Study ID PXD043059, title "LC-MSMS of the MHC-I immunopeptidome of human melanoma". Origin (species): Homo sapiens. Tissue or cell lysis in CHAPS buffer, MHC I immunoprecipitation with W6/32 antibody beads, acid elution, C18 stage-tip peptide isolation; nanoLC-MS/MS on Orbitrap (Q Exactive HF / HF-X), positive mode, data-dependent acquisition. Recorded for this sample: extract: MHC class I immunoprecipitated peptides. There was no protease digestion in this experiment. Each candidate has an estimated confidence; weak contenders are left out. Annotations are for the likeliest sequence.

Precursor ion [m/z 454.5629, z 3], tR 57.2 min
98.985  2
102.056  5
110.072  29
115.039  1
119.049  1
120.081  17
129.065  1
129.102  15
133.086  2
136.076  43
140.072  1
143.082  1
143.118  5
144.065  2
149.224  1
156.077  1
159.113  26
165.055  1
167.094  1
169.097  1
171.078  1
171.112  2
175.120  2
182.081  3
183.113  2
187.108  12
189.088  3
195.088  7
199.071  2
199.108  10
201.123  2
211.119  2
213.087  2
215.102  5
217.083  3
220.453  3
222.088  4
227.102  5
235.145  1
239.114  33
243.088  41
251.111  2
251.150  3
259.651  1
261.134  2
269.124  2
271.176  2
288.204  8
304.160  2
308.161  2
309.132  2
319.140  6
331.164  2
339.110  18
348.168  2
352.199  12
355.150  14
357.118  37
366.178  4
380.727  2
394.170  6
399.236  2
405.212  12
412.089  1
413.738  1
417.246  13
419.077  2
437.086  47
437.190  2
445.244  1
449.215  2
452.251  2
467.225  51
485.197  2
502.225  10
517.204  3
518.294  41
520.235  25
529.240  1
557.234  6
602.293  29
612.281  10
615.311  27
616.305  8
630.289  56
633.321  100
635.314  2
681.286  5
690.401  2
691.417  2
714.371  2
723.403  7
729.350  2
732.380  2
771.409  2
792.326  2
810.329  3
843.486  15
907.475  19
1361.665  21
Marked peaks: 102.056 -> immonium E, 110.072 -> immonium H, 136.076 -> immonium Y, 187.108 -> int VD-CO, 189.088 -> int DT-CO, 199.071 -> int DT-H2O, 211.119 -> a2, 215.102 -> int VD, 217.083 -> int DT, 239.114 -> b2, 251.150 -> int HL, 259.651 -> y4++, 271.176 -> y2-NH3, 288.204 -> y2, 308.161 -> y5-H2O++, 352.199 -> b3, 366.178 -> int HLD, 399.236 -> y3-H2O, 417.246 -> y3, 449.215 -> b4-H2O, 467.225 -> b4, 502.225 -> int DTER, 518.294 -> y4, 529.240 -> int HLDY, 602.293 -> a5, 612.281 -> b5-H2O, 615.311 -> y5-H2O, 630.289 -> b5, 633.321 -> y5, 1361.665 -> parent
Top candidate: THLDYVDTERI, 0.99
Modified residues: none; Chemical formula: C59H92N16O21; Theoretical neutral mass: 1360.6623 Da; Precursor error: +3.4 ppm; Matched intensity: 55%; Source protein: Exportin-1 (XPO1, O14980); Position in protein: 465-475; Neutral mass: 1360.667 Da; Residues the ladder does not order: T1-H2, R10-I11